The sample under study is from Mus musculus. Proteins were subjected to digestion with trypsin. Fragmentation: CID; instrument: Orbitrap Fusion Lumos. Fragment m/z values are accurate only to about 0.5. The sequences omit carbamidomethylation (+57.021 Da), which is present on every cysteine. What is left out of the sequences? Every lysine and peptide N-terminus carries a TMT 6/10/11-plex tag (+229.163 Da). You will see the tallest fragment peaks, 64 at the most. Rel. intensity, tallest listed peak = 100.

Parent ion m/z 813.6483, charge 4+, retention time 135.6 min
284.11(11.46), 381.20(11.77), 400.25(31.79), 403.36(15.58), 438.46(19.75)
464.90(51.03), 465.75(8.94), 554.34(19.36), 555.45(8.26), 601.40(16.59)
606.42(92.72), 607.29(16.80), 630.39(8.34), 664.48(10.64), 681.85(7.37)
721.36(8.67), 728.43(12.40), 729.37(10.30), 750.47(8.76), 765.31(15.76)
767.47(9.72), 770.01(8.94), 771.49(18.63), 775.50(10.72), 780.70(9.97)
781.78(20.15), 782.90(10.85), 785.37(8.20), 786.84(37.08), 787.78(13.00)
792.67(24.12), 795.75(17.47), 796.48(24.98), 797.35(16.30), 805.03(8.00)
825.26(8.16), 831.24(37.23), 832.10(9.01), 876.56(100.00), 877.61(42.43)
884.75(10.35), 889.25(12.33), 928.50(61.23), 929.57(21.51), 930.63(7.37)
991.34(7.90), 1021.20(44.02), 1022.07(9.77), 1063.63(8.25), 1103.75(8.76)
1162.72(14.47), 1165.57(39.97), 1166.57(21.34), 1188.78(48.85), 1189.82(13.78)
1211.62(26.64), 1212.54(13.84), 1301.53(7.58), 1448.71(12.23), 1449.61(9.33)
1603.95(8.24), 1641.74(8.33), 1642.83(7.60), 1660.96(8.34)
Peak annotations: 928.50 y10, 464.90 y10++, 1211.62 y13 +PGE, 606.42 y13++, 796.48 y17++, 825.26 y18++ +G, 889.25 y19++ +Q, 991.34 y21++ +GF, 1103.75 y23++ +PQ, 1188.78 y25++ +P(ox)G, 1301.53 y28++ +PGA, 400.25 b2 +GL, 554.34 b4 +PG, 403.36 b7++ +PPG, 876.56 b8 +A, 1603.95 b15, 1660.96 b16 +G, 831.24 b16++, 1021.20 b20++, 1162.72 b23++ +PGE, 555.45 b4 isotope, 877.61 b8 isotope, 929.57 y10 isotope, 1212.54 y13 isotope
Top candidate: GLPGPPGAP(ox)GPQGFQGPPGEPGEP(ox)GGSGPMGPR 15%; GLPGPPGAP(ox)GPQGFQGPPGEPGEPGGSGPM(ox)GPR 10%; GLPGPPGAP(ox)GPQGFQGPPGEPGEPGGSGP(ox)MGPR 5%; none of these 70%
The site of the modification is ambiguous.